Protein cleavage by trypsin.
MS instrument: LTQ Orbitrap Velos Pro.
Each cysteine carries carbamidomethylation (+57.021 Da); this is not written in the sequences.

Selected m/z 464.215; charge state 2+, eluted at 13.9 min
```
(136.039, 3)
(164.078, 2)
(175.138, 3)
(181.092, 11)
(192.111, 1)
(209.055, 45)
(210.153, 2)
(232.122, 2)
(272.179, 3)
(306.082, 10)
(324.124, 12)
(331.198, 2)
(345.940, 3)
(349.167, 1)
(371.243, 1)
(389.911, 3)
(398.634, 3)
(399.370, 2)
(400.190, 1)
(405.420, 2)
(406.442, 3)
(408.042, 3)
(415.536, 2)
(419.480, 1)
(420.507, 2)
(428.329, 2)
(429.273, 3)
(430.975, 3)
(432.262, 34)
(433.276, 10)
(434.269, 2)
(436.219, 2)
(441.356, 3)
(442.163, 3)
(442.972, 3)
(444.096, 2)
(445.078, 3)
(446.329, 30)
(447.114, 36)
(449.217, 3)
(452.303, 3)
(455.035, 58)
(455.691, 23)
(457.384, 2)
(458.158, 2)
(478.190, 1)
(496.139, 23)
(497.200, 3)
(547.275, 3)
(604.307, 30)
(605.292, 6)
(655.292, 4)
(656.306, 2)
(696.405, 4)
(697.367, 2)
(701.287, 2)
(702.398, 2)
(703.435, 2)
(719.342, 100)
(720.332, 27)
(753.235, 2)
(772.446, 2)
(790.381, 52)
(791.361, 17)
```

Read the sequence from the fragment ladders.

The precursor at m/z 464.215, charge 2+, has a neutral mass of 926.415 Da.

y ladder from the C-terminus, baseline water + proton = 19.018:
y? 331.198: +312.180 = an unresolved gap
y? 432.262: +101.064 = T
y? 547.275: +115.013 = D
y? 604.307: +57.032 = G
y? 719.342: +115.035 = D
y? 790.381: +71.039 = A
Last y -> MH+ (whole peptide): 137.04 = H

These steps get as far as HADGDT{312.180}, leaving the gaps open.

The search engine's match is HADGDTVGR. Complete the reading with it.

312.180 = VGR (calculated 312.191)
Its calculated mass is 926.421 Da, and the precursor gives 926.415.

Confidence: 99%
Fragment annotation:
m/z 324.124: b3
m/z 331.198: y3
m/z 432.262: y4
m/z 455.691: parent-17^2
m/z 547.275: y5
m/z 604.307: y6
m/z 719.342: y7
m/z 790.381: y8